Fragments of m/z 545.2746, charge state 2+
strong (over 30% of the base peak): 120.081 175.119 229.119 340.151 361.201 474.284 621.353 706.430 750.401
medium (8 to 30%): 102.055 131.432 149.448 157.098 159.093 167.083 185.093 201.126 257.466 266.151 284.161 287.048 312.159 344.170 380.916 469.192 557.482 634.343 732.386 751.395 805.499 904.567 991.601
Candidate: [Gln->pyro-Glu]-QEVEFLWR (confidence 99%)
Modified residues: cyclisation to pyroglutamate on the N-terminus | Chemical formula: C52H72N12O14 | Intensity explained: 61% | Bond coverage: 5 of 7 | Neutral mass: 1088.535 Da | Residues the ladder does not order: Q1-V3
Fragment ions: imm(E) = 102.055 | imm(F) = 120.081 | imm(W) = 159.093 | y1 = 175.119 | int. EV-CO = 201.126 | int. EV = 229.119 | a3 = 312.159 | b3 = 340.151 | y2-NH3 = 344.170 | y2 = 361.201 | b4 = 469.192 | y3 = 474.284 | y4 = 621.353 | y5-H2O = 732.386 | y5 = 750.401

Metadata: Sample: Saccharomyces cerevisiae. The sample: material: mitochondria; genotype: wild type; method: Orbitrap Exploris 480, DDA positive mode. Digestion: trypsin. For these spectra the fragmentation method was HCD.